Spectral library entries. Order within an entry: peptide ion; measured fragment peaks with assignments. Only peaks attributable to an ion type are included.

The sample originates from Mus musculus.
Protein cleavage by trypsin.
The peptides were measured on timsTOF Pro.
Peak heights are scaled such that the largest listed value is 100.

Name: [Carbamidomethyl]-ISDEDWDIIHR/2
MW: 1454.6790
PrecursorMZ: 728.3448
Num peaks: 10
425.258 30 y3
538.346 20 y4
653.383 16 y5
803.325 10 b6
839.449 19 y6
918.346 24 b7
954.476 12 y7
1066.499 16 y8-NH3
1198.553 16 y9
1285.570 100 y10
Confidence: highly likely, 85%

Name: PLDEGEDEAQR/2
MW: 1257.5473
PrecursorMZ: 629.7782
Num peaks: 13
286.147 8 y2-NH3
326.169 3 b3
503.250 14 y4
618.274 7 y5
747.318 13 y6
756.299 5 b7
804.349 44 y7
916.366 4 y8-NH3
933.387 39 y8
1031.378 4 y9-NH3
1048.418 50 y9
1161.498 78 y10
1258.546 100 precursor
Confidence: almost certain, 99%

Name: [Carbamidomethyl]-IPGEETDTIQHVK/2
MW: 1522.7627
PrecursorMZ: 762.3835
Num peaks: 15
494.269 3 y4-NH3
511.300 7 y4
628.804 3 y11(2+)
629.305 4 y11(2+) iso1
668.343 2 y12-H2O(2+)
725.422 2 y6
840.462 5 y7
882.387 3 b8-H2O
900.385 7 b8
941.522 3 y8
1070.546 7 y9
1199.607 2 y10
1256.603 17 y11
1353.658 100 y12
1523.770 82 precursor
Confidence: highly likely, 90%